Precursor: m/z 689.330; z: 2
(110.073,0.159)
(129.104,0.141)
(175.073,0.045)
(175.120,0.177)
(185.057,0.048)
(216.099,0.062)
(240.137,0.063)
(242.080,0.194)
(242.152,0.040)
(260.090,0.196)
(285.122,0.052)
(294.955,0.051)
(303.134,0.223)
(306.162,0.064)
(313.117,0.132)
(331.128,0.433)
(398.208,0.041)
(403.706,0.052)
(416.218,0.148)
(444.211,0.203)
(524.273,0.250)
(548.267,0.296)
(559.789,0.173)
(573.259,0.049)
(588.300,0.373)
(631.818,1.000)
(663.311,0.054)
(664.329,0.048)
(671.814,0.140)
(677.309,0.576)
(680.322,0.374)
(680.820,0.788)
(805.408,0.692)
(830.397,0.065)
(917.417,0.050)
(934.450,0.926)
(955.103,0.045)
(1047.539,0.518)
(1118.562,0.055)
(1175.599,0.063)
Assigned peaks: [(175.12, "y_1 +R"), (306.16, "y_2 +M"), (548.27, "y_4 +NQ"), (677.31, "y_5 +E"), (805.41, "y_6 +K"), (934.45, "y_7 +E"), (1047.54, "y_8 +L"), (524.27, "y_8²⁺"), (1118.56, "y_9 +A"), (559.79, "y_9²⁺"), (1175.60, "y_10 +G"), (588.30, "y_10²⁺"), (631.82, "y_11²⁺ +S"), (260.09, "b_3 +N[Deamidated]SG"), (331.13, "b_4 +A"), (444.21, "b_5 +L"), (573.26, "b_6 +E"), (830.40, "b_8 +KE"), (917.42, "y_7-NH3"), (185.06, "b_2-H2O"), (242.08, "b_3-H2O"), (313.12, "b_4-H2O"), (175.07, "a_2"), (303.13, "a_4"), (416.22, "a_5"), (680.32, "precursor-H2O²⁺"), (680.82, "precursor-NH3²⁺"), (216.10, "SGA internal"), (242.15, "GAL internal")]
Proposed peptide: N[Deamidated]SGALEKENQMR [high, 99%]
Modified residues: deamidation on N1 | Molecular formula: C54H92N18O22S | Monoisotopic mass: 1376.6354 Da | Bond coverage: 10 of 11 | Protein: Heme oxygenase 2 (HMOX2, P30519) | Organism: Homo sapiens | Neutral mass: 1376.645 Da

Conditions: The origin of the sample is Homo sapiens. Enzyme: trypsin. The spectra were recorded with HCD fragmentation.